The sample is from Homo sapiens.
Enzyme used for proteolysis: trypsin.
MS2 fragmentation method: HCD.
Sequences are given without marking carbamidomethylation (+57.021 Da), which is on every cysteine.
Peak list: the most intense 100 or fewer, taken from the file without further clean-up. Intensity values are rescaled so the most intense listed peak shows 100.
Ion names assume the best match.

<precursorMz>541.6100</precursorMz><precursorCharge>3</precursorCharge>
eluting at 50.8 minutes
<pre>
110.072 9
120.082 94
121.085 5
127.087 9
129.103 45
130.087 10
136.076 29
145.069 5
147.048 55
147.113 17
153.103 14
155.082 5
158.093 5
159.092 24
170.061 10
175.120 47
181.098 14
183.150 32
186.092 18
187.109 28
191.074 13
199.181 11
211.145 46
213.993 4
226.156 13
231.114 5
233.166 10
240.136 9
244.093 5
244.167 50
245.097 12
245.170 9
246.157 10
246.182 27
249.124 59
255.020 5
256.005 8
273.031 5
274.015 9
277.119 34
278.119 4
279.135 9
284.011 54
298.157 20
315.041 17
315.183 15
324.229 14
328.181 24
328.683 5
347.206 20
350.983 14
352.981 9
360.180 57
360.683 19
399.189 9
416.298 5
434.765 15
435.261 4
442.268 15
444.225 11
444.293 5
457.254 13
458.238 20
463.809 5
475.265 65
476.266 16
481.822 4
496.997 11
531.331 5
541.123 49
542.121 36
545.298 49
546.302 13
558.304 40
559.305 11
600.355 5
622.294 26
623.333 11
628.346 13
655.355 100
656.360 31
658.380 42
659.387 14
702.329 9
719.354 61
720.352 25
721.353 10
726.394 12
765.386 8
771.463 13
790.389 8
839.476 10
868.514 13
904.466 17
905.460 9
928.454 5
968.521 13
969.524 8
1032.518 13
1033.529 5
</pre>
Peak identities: 655.355 = y6-CH4SO; 120.082 = immonium F; 475.265 = y4; 719.354 = y6; 249.124 = a2; 360.180 = y6++; 175.120 = y1; 558.304 = y5-CH4SO; 277.119 = b2; 656.360 = y6-CH4SO M+1; 622.294 = y5; 720.352 = y6 M+1; 159.092 = immonium W; 328.181 = y6-CH4SO++; 347.206 = y3; 458.238 = y4-NH3; 360.683 = y6++ M+1; 904.466 = b7; 476.266 = y4 M+1; 442.268 = int. KELA; 968.521 = y9-CH4SO; 1032.518 = y9; 457.254 = y4-H2O; 726.394 = y7-CH4SO; 444.225 = b7-NH3++; 559.305 = y5-CH4SO M+1; 839.476 = y8-CH4SO; 721.353 = y6 M+2; 246.157 = y2; 702.329 = b5-H2O; 969.524 = y9-CH4SO M+1; 790.389 = y7; 158.093 = y1-NH3; 121.085 = immonium F M+1; 328.683 = y6-CH4SO++ M+1; 1033.529 = y9 M+1
Likeliest peptide: FEWKELAPM[+15.9949]QTAR, 90%
Modifications: oxidation on M9
Error: +9.8 ppm
Backbone bonds with an ion: 9 of 12
Measured neutral mass: 1621.808 Da